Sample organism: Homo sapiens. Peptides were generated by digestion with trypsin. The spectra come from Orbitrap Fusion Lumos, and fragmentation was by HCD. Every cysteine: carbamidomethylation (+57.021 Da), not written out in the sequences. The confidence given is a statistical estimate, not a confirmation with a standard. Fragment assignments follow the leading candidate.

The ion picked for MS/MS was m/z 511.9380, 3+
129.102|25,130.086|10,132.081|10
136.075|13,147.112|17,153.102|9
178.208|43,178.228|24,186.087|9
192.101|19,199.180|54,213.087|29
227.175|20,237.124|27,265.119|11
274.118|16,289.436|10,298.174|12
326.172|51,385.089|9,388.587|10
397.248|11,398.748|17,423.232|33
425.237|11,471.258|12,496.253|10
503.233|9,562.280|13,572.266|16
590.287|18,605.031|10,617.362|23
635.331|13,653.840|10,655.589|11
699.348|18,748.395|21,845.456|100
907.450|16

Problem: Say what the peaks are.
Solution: 147.112 [y1 +K]; 617.362 [y4 +EK(gg)V]; 748.395 [y5 +M]; 845.456 [y6 +P]; 423.232 [y6 2+]; 265.119 [b2 +YT]; 590.287 [b5 +PDI]; 129.102 [y1-H2O]; 130.086 [y1-NH3]; 572.266 [b5-H2O]; 237.124 [a2]; 326.172 [PDI internal]; 425.237 [PDIV internal]; 471.258 [EK(gg)V internal]; 699.348 [PMEK(gg)V internal]; 136.075 [imm Y]

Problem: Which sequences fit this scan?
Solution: YTPDIVPMEK(gg)VK (99%)

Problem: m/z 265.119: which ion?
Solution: For m/z 265.119, the assignment is b2: the first 2 residues (YT), charge 1+.

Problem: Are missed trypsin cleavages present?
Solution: Missed sites: 0.

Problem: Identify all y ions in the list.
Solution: y1, y4, y5 and y6.